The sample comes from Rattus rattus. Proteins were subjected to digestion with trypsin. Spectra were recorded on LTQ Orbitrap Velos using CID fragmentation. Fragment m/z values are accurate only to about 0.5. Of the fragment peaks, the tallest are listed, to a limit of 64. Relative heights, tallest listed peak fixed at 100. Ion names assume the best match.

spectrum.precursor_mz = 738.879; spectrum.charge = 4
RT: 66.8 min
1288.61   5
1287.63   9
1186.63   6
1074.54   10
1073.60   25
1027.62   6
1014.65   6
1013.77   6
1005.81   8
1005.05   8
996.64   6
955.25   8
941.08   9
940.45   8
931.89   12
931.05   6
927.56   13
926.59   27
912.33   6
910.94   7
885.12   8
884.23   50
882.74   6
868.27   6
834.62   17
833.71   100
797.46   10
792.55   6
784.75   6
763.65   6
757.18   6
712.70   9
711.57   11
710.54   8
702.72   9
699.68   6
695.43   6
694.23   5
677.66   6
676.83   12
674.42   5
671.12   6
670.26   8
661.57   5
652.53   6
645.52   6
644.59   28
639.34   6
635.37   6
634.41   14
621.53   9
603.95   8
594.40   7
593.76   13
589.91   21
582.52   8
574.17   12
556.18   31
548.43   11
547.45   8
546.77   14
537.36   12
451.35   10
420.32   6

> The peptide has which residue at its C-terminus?
Residue: arginine (R).

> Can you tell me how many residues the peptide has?
Residue count: 20.

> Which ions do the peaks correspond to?
b6++ = 537.36, y12+++ = 556.18, y8++ = 582.52, y13+++ = 589.91, b3 = 634.41, b3 isotope = 635.37, b8++ = 644.59, y10++ = 711.57, b4 = 797.46, y12++ = 833.71, y13++ = 884.23, b5 = 926.59, b5 isotope = 927.56, b13++ = 931.05, y15-H2O++ = 1005.05, b6 = 1073.60, b6 isotope = 1074.54, b7 = 1186.63, b8 = 1287.63, b8 isotope = 1288.61

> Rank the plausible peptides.
(itraq8)-AEEYEFLTPM(ox)EEAPK(itraq8)GM(ox)LAR [confident]